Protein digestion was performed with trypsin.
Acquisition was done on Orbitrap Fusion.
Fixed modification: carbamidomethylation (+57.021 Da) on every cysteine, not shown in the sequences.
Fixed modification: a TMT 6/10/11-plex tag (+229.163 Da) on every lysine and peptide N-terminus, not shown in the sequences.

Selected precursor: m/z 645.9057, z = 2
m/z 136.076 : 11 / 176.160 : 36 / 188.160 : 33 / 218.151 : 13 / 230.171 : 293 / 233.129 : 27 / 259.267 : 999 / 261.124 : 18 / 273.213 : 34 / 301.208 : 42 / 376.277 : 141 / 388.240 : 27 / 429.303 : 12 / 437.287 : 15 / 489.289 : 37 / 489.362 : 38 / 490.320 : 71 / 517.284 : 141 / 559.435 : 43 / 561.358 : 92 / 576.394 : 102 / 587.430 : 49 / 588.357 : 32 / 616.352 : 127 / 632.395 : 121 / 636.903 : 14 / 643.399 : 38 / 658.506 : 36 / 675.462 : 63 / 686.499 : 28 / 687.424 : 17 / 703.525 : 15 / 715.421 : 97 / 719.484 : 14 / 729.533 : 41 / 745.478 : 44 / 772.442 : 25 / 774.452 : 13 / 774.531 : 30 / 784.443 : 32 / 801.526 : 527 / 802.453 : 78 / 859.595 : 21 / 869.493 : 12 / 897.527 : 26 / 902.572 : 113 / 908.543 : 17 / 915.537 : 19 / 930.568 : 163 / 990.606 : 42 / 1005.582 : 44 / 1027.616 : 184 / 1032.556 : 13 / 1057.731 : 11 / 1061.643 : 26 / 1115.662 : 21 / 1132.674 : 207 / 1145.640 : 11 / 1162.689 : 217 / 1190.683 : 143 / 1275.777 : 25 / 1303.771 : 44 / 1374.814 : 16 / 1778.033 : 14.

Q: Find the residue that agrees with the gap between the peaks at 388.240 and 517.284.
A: The residue mass of glutamate (E) is 129.043, which matches the gap of 129.044.

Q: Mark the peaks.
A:
ion	m/z
intact tag	230.171
a1	273.213
b1	301.208
y1	376.277
b2	388.240
a3	489.289
y2	489.362
b3	517.284
y3	576.394
a4	588.357
b4	616.352
precursor-H2O++	636.903
y4	675.462
a5	687.424
b5	715.421
y5	774.531
b6-H2O	784.443
b6	802.453
b7-H2O	897.527
b7	915.537
y7	990.606

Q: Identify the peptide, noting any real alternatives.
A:
* ASEVVSIK - 0.99
Likely interfering peptide: KVDEPYLAANK, 3+, precursor 645.72. Ions: y2 490.320, y3 561.358, y4 632.395, b2 686.499, y5 745.478, b3 801.526, y6 908.543, b4 930.568, b5 1027.616, b6 1190.683, b7 1303.771, b8 1374.814